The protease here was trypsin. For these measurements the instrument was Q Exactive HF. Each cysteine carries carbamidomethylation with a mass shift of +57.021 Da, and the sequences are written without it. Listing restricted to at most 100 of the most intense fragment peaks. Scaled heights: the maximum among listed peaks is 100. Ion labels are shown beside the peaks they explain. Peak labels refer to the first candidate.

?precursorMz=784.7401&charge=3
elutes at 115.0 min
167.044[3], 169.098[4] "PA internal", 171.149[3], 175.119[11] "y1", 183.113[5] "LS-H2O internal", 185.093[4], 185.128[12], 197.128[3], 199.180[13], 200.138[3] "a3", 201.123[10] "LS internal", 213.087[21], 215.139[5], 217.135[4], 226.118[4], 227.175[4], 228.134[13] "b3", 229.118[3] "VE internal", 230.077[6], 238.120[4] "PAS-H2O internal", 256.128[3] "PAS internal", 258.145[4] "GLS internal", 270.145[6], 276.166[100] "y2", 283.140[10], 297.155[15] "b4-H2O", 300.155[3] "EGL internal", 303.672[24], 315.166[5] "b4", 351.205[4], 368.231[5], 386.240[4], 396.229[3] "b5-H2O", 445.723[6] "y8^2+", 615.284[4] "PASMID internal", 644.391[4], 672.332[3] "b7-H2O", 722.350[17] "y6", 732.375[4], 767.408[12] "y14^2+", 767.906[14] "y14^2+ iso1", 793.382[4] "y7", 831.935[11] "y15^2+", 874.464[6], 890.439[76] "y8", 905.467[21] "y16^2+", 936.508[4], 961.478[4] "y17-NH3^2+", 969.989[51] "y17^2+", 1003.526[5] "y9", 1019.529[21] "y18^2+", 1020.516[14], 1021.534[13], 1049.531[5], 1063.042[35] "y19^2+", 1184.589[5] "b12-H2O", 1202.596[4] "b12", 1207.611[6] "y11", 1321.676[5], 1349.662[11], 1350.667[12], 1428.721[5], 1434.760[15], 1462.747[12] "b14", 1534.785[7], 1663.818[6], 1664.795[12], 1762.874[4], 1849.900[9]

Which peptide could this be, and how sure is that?
GGLSVEFEGLRGFIPASMIDTR
Reliability: 0.99

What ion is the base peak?
The peak at m/z 276.166 is y2: the last 2 residues (TR), charge 1+.

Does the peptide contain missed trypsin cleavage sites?
1, C-terminal to R11.

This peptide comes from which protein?
30S ribosomal protein S1 (rpsA, A0AAX1K3H4), residues 120 to 141.